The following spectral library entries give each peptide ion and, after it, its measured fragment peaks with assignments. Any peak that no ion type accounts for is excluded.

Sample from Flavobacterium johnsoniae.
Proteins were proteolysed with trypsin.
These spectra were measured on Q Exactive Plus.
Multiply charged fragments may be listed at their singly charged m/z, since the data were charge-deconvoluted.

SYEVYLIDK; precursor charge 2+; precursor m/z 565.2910
84.045 7 imm(E-18)
84.081 20 imm(K-17)
86.097 66 imm(L/I)
102.055 7 imm(E)
129.102 37 y1-18
130.086 16 y1-17
136.076 59 imm(Y)
147.112 28 y1
223.107 100 a2
251.103 21 b2
262.140 18 y2
374.171 9 YEV-18 internal
375.222 12 y3
380.144 11 b3
392.178 5 YEV internal
488.309 9 y4
651.367 11 y5
750.443 9 y6
879.470 19 y7
Probability: 0.99

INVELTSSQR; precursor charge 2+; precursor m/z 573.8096
86.097 100 imm(L/I)
175.119 9 y1
228.133 90 b2
578.288 40 y5
691.371 51 y6
820.411 61 y7
919.476 71 y8
1033.526 19 y9
Probability: 0.99

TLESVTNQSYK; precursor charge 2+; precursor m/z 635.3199
101.071 10 imm(Q)
129.102 21 y1-18
147.112 6 y1
187.144 100 a2
215.139 17 b2
639.318 6 y5
740.358 8 y6
926.459 20 y8
1055.498 26 y9
Probability: 0.99